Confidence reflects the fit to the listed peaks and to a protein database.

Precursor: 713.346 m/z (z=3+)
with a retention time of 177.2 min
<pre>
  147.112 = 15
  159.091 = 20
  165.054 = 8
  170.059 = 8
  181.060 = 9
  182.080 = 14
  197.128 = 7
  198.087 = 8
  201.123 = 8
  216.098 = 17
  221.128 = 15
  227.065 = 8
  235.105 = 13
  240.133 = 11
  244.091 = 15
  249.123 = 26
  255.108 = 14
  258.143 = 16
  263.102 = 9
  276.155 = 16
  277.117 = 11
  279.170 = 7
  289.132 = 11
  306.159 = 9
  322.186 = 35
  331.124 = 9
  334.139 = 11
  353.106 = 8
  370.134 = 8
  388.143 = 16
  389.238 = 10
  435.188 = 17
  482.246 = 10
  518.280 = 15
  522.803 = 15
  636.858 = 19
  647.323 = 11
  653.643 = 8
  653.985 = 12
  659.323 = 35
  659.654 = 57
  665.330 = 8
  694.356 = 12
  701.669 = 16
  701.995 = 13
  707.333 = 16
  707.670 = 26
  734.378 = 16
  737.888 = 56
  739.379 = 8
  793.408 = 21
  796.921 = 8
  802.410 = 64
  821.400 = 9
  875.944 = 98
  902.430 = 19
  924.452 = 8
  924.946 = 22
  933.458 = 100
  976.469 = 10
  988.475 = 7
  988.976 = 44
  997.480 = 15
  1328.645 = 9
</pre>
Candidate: GSQDFESDLDRLKEEIEK, high
PTMs: none
Cleavages seen: 12 of 17
Taxon: Homo sapiens
Precursor neutral mass: 2137.016 Da
Residues whose order the peaks leave open: G1-S2, S7-D8, L9-D10, R11-K13
Fragment assignments: 147.112 = y(1), 198.087 = SQ-H2O internal, 216.098 = SQ internal, 235.105 = DF-CO internal, 244.091 = QD internal, 249.123 = FE-CO internal, 255.108 = b(3)-H2O, 258.143 = y(2)-H2O, 263.102 = DF internal, 276.155 = y(2), 277.117 = FE internal, 331.124 = SQD internal, 370.134 = b(4)-H2O, 388.143 = b(4), 389.238 = y(3), 518.280 = y(4), 522.803 = y(8)++, 636.858 = y(10)++, 647.323 = y(5), 665.330 = y(16)+++, 707.333 = prec-H2O+++, 707.670 = prec-NH3+++, 737.888 = y(12)++, 793.408 = y(13)-H2O++, 802.410 = y(13)++, 875.944 = y(14)++, 924.452 = y(15)-H2O++, 924.946 = y(15)-NH3++, 933.458 = y(15)++, 988.475 = y(16)-H2O++, 988.976 = y(16)-NH3++, 997.480 = y(16)++

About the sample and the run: The sample derives from Homo sapiens. Conditions of this sample: strain: K562; treatment: none (nuclear proteome); extract: nuclear extract, FASP digest; method: label-free, UPS2 spike-in. Ions fragmented via HCD.